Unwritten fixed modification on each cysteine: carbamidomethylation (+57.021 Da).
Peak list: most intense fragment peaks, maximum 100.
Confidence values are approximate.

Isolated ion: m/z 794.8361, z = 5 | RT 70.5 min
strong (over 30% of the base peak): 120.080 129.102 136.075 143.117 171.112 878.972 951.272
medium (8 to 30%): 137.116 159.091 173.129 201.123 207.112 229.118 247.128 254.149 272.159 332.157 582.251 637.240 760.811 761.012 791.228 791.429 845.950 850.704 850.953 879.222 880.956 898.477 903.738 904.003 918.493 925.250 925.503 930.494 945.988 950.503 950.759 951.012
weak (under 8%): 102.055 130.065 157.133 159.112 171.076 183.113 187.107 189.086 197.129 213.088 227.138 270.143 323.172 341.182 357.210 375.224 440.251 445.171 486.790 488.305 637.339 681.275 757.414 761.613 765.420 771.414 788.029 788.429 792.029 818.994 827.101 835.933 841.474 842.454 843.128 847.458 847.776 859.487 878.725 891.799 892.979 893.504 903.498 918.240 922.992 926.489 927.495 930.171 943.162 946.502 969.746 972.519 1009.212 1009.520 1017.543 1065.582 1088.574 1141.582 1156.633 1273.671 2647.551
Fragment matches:
| m/z | ion |
|---|---|
| 102.055 | imm. E |
| 143.117 | a2 |
| 159.091 | imm. W |
| 171.112 | b2 |
| 229.118 | y2-H2O |
| 247.128 | y2 |
| 254.149 | b3-H2O |
| 272.159 | b3 |
| 341.182 | b4-H2O |
| 357.210 | y3-H2O |
| 375.224 | y3 |
| 440.251 | b5-H2O |
| 486.790 | y8(2+) |
| 488.305 | y4 |
| 637.339 | y10(2+) |
| 771.414 | b14(2+) |
| 791.228 | precursor-NH3(5+) |
| 791.429 | precursor-NH3(5+)+i |
| 841.474 | y7-H2O |
| 842.454 | y7-NH3 |
| 847.458 | b16-H2O(2+) |
| 859.487 | y7 |
| 880.956 | y15(2+) |
| 972.519 | y25(3+) |
| 1065.582 | y18(2+) |
| 1156.633 | y20-NH3(2+) |
| 1273.671 | y10 |
Putative IDs:
#1 GLTSVINQKLKDDEVAQLKKSADTLWDIQKDLKDL selected as M+1 (confidence 90%)
Modifications: none | Calculated mass: 3968.1470 Da | Cleavages seen: 12 of 34

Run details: The sample was obtained from Homo sapiens. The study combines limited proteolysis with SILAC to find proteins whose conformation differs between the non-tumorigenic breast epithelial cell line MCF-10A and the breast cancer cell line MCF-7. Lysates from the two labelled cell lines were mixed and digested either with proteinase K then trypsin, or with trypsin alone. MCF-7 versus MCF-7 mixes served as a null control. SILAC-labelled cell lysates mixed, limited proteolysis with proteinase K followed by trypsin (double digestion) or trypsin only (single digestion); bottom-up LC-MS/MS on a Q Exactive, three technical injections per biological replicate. Sample details: material: cell lysate; method: SILAC, Q Exactive; silac pair: MCF-10A vs MCF-7. The experiment used HCD for fragmentation.